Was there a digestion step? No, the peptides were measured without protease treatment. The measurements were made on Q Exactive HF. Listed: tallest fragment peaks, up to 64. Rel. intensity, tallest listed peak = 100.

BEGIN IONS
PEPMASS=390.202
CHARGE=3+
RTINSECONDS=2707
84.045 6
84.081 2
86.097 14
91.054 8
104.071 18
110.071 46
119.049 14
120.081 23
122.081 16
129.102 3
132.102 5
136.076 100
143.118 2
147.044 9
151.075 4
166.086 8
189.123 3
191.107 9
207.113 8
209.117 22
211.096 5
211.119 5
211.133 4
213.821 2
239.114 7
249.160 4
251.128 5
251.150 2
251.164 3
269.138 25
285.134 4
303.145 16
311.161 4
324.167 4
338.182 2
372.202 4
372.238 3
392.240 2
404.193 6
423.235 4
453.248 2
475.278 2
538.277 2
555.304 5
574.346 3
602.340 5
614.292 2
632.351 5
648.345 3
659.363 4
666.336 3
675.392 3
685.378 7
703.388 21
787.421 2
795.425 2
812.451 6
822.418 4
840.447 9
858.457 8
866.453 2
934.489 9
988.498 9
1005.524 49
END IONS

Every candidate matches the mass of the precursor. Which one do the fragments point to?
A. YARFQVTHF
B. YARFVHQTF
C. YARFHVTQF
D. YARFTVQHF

A fits best.

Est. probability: 0.99
Ions assigned: 136.076 (immonium Y), 1005.524 (y8), 110.071 (immonium H), 120.081 (immonium F), 303.145 (y2), 988.498 (y8-NH3), 934.489 (y7), 207.113 (a2), 166.086 (y1), 239.114 (internal TH), 404.193 (y3), 84.045 (immonium Q-NH3), 211.119 (internal TH-CO), 285.134 (y2-H2O), 666.336 (b5), 538.277 (b4), 614.292 (y5-NH3), 866.453 (b7), 338.182 (internal VTH)